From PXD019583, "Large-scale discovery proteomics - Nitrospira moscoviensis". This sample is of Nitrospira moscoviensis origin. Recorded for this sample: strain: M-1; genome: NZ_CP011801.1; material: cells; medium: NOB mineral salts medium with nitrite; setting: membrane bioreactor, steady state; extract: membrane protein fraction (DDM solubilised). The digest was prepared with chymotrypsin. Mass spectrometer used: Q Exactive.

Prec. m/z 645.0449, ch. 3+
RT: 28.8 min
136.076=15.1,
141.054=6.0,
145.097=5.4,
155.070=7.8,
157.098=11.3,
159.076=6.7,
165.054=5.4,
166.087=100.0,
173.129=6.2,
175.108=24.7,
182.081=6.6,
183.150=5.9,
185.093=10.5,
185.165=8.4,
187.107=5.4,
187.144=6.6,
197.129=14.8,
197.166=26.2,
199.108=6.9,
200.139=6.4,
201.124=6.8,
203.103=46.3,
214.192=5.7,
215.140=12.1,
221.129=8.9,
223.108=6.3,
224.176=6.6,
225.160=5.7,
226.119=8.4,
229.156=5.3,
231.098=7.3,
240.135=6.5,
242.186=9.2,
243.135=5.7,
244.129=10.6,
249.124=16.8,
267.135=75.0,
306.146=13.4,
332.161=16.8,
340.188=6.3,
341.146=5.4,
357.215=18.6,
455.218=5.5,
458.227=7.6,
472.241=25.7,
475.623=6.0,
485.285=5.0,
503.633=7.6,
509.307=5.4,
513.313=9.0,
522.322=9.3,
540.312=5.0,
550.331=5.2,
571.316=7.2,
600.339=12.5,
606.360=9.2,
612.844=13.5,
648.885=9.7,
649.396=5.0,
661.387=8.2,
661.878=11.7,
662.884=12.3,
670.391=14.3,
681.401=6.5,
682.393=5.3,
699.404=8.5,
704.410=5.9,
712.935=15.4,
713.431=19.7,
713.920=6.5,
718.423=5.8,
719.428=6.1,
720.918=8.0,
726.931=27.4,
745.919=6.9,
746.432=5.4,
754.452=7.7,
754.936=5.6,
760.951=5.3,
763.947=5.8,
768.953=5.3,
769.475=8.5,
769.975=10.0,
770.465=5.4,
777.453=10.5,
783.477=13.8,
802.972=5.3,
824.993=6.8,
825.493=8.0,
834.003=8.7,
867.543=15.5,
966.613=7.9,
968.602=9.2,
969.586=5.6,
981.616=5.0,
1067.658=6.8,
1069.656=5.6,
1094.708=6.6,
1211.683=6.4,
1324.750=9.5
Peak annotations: 166.087 y1, 267.135 y2, 242.186 b2, 357.215 b3, 472.241 b4, 600.339 b5, 699.404 b6, 485.285 b9^2, 670.391 b12^2, 726.931 b13^2, 783.477 b14^2, 834.003 b15^2, 249.124 y2-18, 224.176 b2-18, 225.160 b2-17, 340.188 b3-17, 455.218 b4-17, 681.401 b6-18, 661.387 b12-18^2, 661.878 b12-17^2, 718.423 b13-17^2, 824.993 b15-18^2, 825.493 b15-17^2, 214.192 a2, 458.227 int DDKV
Leading candidate: KIDDKVGGRLKEIITTF, probability 99%
Modifications: none
Molecular formula: C87H149N23O26
Mass error: +4.4 ppm
Precursor neutral mass: 1932.113 Da
Termini: one end was not made by the enzyme
Residues whose order the peaks leave open: K1-I2, G7-R9, L10-E12